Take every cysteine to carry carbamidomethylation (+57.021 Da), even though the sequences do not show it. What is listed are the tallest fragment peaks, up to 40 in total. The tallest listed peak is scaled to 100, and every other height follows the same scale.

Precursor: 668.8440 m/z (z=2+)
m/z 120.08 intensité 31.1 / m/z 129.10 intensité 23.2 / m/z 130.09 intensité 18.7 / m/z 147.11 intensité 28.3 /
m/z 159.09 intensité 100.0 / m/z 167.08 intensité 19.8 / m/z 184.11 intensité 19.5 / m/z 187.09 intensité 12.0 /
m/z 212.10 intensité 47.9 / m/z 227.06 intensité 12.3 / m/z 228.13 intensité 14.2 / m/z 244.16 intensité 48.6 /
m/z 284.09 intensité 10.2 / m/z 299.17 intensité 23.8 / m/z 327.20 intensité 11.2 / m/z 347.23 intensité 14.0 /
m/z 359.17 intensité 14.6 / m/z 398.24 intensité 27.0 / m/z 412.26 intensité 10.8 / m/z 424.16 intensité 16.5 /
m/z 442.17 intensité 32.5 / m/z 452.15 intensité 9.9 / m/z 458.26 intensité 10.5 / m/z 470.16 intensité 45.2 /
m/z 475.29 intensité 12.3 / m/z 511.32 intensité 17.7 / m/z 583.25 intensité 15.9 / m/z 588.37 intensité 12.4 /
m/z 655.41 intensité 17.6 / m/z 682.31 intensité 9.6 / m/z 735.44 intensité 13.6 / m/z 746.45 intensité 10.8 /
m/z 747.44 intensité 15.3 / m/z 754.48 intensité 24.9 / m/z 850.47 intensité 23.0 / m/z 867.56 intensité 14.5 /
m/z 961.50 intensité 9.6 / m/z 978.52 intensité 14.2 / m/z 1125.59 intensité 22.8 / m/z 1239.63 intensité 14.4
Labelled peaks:
  147.11 y1 +K
  347.23 y3 +SL
  475.29 y4 +Q
  588.37 y5 +L
  735.44 y6 +F
  850.47 y7 +D
  978.52 y8 +Q
  1125.59 y9 +F
  1239.63 y10 +N
  212.10 b2 +PN
  359.17 b3 +F
  129.10 y1-H2O
  130.09 y1-NH3
  458.26 y4-NH3
  961.50 y8-NH3
  184.11 a2
  120.08 Imm-F
ID: PNFQDFLQSLK
Confidence: 99%
Monoisotopic mass: 1335.6823 Da | Organism: Mytilus edulis | Measured neutral mass: 1335.673 Da

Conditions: The biological source of the sample is Mytilus edulis. Sample details: material: digestive gland mitochondria; extract: phosphoprotein enrichment; treatment: normoxic control. The digestion used trypsin. Instrument = Q Exactive.